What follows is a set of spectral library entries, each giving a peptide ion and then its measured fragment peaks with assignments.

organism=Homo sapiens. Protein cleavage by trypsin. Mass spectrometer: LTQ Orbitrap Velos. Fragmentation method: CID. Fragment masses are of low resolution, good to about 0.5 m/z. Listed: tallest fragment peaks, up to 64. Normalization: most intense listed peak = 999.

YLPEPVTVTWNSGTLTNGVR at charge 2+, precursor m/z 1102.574
- mass 379.31, height 27
- mass 445.31, height 36, ann y4
- mass 546.38, height 34, ann y5
- mass 605.38, height 38
- mass 623.31, height 24
- mass 659.51, height 49, ann y6
- mass 666.60, height 23
- mass 699.50, height 40, ann b6
- mass 817.50, height 86, ann y8
- mass 842.77, height 96, ann y16-H2O²⁺
- mass 843.53, height 43
- mass 851.71, height 344, ann y16²⁺
- mass 852.63, height 54
- mass 866.80, height 27
- mass 899.65, height 59, ann b8
- mass 904.57, height 131, ann y9
- mass 905.51, height 49, ann y9+i
- mass 949.21, height 32
- mass 955.35, height 64
- mass 956.24, height 160
- mass 964.75, height 999, ann y18²⁺
- mass 965.63, height 148
- mass 966.60, height 30
- mass 985.74, height 25
- mass 999.57, height 30
- mass 1000.50, height 25
- mass 1001.71, height 45
- mass 1018.58, height 197, ann y10
- mass 1019.53, height 103, ann y10+i
- mass 1020.33, height 24
- mass 1045.53, height 27
- mass 1051.82, height 48
- mass 1053.84, height 24
- mass 1060.32, height 26
- mass 1065.83, height 24
- mass 1072.22, height 23
- mass 1141.11, height 24
- mass 1204.68, height 177, ann y11
- mass 1205.64, height 111, ann y11+i
- mass 1206.75, height 61
- mass 1226.40, height 25
- mass 1233.90, height 40
- mass 1263.02, height 40
- mass 1270.45, height 34
- mass 1288.58, height 25
- mass 1305.70, height 402, ann y12
- mass 1306.84, height 281, ann y12+i
- mass 1307.78, height 58
- mass 1317.41, height 28
- mass 1370.75, height 23, ann b12-NH3
- mass 1371.95, height 24
- mass 1387.64, height 31
- mass 1404.83, height 78, ann y13
- mass 1405.84, height 80, ann y13+i
- mass 1455.25, height 31
- mass 1466.39, height 25
- mass 1484.72, height 32
- mass 1505.88, height 150, ann y14
- mass 1506.88, height 81, ann y14+i
- mass 1507.92, height 41
- mass 1701.95, height 143, ann y16
- mass 1702.95, height 134, ann y16+i
- mass 1704.07, height 57
- mass 1754.04, height 31
Confidence: very high